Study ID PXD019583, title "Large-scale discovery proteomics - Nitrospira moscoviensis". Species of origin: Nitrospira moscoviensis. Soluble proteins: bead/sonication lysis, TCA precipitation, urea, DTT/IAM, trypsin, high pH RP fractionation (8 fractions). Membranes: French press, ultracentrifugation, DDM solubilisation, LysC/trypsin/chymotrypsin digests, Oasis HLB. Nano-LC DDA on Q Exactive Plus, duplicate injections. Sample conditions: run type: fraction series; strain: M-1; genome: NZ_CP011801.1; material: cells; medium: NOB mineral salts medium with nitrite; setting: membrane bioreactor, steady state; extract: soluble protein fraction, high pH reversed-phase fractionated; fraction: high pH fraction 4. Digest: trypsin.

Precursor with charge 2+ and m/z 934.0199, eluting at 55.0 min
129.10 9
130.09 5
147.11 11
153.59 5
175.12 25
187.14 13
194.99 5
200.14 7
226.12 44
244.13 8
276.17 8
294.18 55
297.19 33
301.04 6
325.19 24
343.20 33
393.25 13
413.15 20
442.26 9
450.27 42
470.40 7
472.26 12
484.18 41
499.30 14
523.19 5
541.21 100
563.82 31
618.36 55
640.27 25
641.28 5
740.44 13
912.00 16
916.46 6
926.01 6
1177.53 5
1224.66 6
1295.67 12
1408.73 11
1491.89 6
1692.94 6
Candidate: TIQVIADETRPVLQGAR
Reliability: probable
Modified residues: none
Molecular formula: C80H139N25O26
Calculated monoisotopic mass: 1866.0323 Da
Precursor error: -3.8 ppm
Share of listed intensity explained: 26%
Bond coverage: 7 of 16
Source protein: Methylthioribose-1-phosphate isomerase (mtnA, A0A0K2GCA0)
Protein positions: 182-198
Protein's organism: Nitrospira moscoviensis
Precursor neutral mass: 1866.025 Da
Order taken from the database: T1-Q3, I5-D7, T9-R10, V12-A16
Ion assignments:
343.20  b3
563.82  y10^2
175.12  y1
325.19  b3-18
499.30  y9^2
187.14  a2
740.44  y7
1295.67  y12-17
1408.73  y13-17
442.26  b4
1692.94  b16
1224.66  b11